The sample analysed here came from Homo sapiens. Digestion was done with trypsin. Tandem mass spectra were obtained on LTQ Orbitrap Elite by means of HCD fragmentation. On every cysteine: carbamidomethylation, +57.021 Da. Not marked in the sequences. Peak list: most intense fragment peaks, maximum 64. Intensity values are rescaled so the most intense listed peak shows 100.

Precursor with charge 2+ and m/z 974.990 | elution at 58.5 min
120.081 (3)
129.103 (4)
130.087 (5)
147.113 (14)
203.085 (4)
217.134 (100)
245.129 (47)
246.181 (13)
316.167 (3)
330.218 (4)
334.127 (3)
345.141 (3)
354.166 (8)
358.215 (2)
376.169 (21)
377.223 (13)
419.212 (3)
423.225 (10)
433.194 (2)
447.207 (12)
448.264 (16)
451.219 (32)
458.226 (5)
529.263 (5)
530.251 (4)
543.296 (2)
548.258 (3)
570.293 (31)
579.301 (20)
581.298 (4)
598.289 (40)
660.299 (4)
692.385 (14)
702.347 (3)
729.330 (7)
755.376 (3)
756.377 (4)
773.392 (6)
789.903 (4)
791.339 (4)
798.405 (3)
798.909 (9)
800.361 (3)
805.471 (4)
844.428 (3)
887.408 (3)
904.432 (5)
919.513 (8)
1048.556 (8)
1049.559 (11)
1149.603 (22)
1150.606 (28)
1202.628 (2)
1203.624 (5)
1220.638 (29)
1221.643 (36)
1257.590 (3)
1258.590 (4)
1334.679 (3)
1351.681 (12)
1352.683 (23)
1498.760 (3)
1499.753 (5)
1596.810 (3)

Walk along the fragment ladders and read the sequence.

A precursor at m/z 974.990 with charge 2+ means a neutral mass of 1947.965 Da.

y series (read from the C-terminus; start 19.018, water plus a proton):
y1 147.113: +128.095 = K
y2 246.181: +99.068 = V
y3 377.223: +131.042 = M
y4 448.264: +71.041 = A
y5 579.301: +131.037 = M
y6 692.385: +113.084 = L/I
y7 805.471: +113.086 = L/I
y8 919.513: +114.042 = N
y9 1048.556: +129.043 = E
y10 1149.603: +101.047 = T
y11 1220.638: +71.035 = A
y12 1351.681: +131.043 = M
y13 1498.760: +147.079 = F
Intact peptide (MH+) less the final y ion: 450.21 = an unresolved gap

b ions, from the N-terminus, starting at a proton (1.007):
b 354.166: +353.159 = an unresolved gap
b 451.219: +97.053 = P
b 598.289: +147.070 = F
b 729.330: +131.041 = M
b 800.361: +71.031 = A
b 1257.590: +457.229 = an unresolved gap

Together the steps give (353.159 Da)PFMATENLLMAMVK, with each open stretch written as its mass. L stands for leucine or isoleucine, which have the same mass.

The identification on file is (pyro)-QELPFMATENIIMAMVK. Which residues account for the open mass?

353.159 Da is (pyro)-QEL, whose residues add up to 353.159.
Total: 1947.951 Da calculated, 1947.965 Da from the precursor.

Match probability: 99%
Explained peaks:
217.134  int PF-CO
245.129  int PF
598.289  b5
1221.643  y11 M+1
451.219  b4
570.293  a5
1220.638  y11
1150.606  y10 M+1
1149.603  y10
376.169  int PFM
579.301  y5
448.264  y4
692.385  y6
147.113  y1
246.181  y2
377.223  y3
1351.681  y12
447.207  int PFMA
1049.559  y9 M+1
423.225  a4
1048.556  y9
354.166  b3
919.513  y8
729.330  b6
130.087  y1-NH3
1203.624  y11-NH3
1499.753  y13 M+1
458.226  int TENI
129.103  y1-H2O
203.085  int MA
1258.590  b11 M+1
805.471  y7
316.167  int IMA
1257.590  b11
334.127  int MAM
120.081  imm F
798.405  y14²⁺
800.361  b7
548.258  int PFMAT
1498.760  y13
345.141  int TEN
1202.628  y11-H2O
358.215  int LPF
433.194  int MAMV